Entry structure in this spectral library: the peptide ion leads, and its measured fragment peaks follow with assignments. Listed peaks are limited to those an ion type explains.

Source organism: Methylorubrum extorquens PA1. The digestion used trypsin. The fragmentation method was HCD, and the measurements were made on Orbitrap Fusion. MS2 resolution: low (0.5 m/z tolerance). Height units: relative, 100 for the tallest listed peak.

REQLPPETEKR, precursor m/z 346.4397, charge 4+
129.09(17) "a1"
157.09(100) "y1-H2O"
175.14(25) "y1"
285.27(5) "y2-H2O"
286.22(24) "b2"
303.27(27) "y2"
380.37(23) "y6^2"
414.24(44) "b3"
428.72(16) "y7^2"
533.46(6) "y4"
662.49(7) "y5"
Reliability: almost certain

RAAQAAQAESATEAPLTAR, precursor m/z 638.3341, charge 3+
246.24(7) "y2"
279.19(29) "y5^2"
285.19(36) "b6^2"
347.34(8) "y3"
349.41(26) "b7^2"
384.81(38) "b8^2"
427.32(11) "b4"
442.30(7) "y4-H2O"
449.51(14) "b9^2"
483.99(33) "b10-H2O^2"
493.18(24) "b10^2"
498.36(23) "b5"
500.06(10) "y10-H2O^2"
519.44(15) "b11-H2O^2"
557.42(100) "y5"
558.37(14) "y5 isotope"
573.40(6) "y11^2"
579.03(14) "b12^2"
628.48(56) "y6"
629.46(16) "y6 isotope"
632.50(10) "p-H2O^3"
697.54(64) "b7"
698.44(13) "b7 isotope"
757.47(38) "y7"
768.48(21) "b8"
858.58(40) "y8"
859.61(9) "y8 isotope"
897.64(30) "b9"
929.61(15) "y9"
984.61(7) "b10"
Reliability: almost certain

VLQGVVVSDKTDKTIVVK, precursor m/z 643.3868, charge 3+
129.18(13) "y1-H2O"
185.13(64) "a2"
213.25(24) "b2"
246.24(10) "y2"
323.33(8) "b3-H2O"
341.32(12) "b3"
344.16(8) "y6^2"
398.33(8) "b4"
559.48(11) "y5"
572.74(15) "y16^3"
617.59(39) "y11^2"
657.96(8) "y12-H2O^2"
667.32(17) "y12^2 or a7"
716.47(36) "y13^2"
766.33(11) "y14^2"
794.76(58) "y15^2"
842.21(10) "b16^2"
858.78(100) "y16^2"
1031.77(11) "y9"
Reliability: almost certain

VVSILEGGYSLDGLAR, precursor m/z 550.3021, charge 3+
136.06(40) "immonium Y"
171.12(37) "a2"
199.18(25) "b2"
246.26(18) "y2"
322.88(17) "y6^2"
359.14(16) "y3"
366.30(8) "y7^2"
371.37(7) "a4"
416.41(51) "y4"
417.37(8) "y4 isotope"
531.39(100) "y5"
532.32(14) "y5 isotope"
644.57(23) "y6"
645.49(7) "y6 isotope"
731.49(34) "y7"
1008.75(12) "y10"
Reliability: almost certain

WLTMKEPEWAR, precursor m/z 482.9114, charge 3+
158.97(43) "immonium W"
175.10(13) "y1"
246.11(11) "y2"
272.24(41) "a2"
300.20(9) "b2"
329.86(23) "y5^2"
432.31(31) "y3"
458.46(28) "y7^2"
514.51(7) "b4-H2O"
561.46(15) "y4"
562.36(7) "y4 isotope"
574.47(18) "y9^2"
631.02(17) "y10^2"
658.50(100) "y5"
659.49(18) "y5 isotope"
787.49(31) "y6"
788.50(5) "y6 isotope"
915.69(26) "y7"
916.57(9) "y7 isotope"
Reliability: almost certain

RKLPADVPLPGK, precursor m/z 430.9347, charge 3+
204.13(11) "y2"
256.35(24) "y5^2"
301.16(100) "y3"
305.68(12) "y6^2"
341.37(45) "b6^2"
389.82(8) "y8-H2O^2"
390.80(18) "b7^2"
398.43(7) "b3"
414.31(9) "y4"
511.44(39) "y5"
566.47(12) "b5"
573.28(8) "b11^2"
681.57(24) "b6"
Reliability: almost certain